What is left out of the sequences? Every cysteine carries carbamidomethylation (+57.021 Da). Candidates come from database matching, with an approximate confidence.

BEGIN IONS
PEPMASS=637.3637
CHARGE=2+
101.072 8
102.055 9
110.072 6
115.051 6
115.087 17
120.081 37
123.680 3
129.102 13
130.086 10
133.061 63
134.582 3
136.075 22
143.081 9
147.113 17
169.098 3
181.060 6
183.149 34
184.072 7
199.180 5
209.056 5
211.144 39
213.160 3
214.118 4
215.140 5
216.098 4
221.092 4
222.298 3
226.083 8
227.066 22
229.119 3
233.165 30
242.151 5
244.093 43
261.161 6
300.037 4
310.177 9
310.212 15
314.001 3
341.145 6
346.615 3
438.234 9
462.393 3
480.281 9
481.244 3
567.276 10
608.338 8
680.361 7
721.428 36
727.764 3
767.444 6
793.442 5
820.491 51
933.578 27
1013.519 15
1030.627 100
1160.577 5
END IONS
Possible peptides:
* DQPLVIQFSVK (confidence 0.99)
Calculated monoisotopic mass: 1272.7078 Da
Share of listed intensity explained: 62%
Measured neutral mass: 1272.713 Da
Residues the ladder does not order: D1-Q2, F8-V10
Labelled peaks:
* 101.072 = immonium Q
* 120.081 = immonium F
* 129.102 = y1-H2O
* 130.086 = y1-NH3
* 147.113 = y1
* 183.149 = internal PL-CO
* 211.144 = internal PL
* 213.160 = internal LV
* 216.098 = a2
* 226.083 = b2-H2O
* 227.066 = b2-NH3
* 242.151 = internal IQ
* 244.093 = b2
* 310.212 = internal PLV
* 341.145 = b3
* 480.281 = y4
* 608.338 = y5
* 721.428 = y6
* 820.491 = y7
* 933.578 = y8
* 1030.627 = y9

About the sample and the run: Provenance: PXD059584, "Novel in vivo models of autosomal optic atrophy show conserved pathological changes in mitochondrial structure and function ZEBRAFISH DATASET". Taxon: Danio rerio. Conditions of this sample: material: larval heads. Digest: trypsin. Run on Q Exactive. Multiply charged fragments may be listed at their singly charged m/z, since the data were charge-deconvoluted.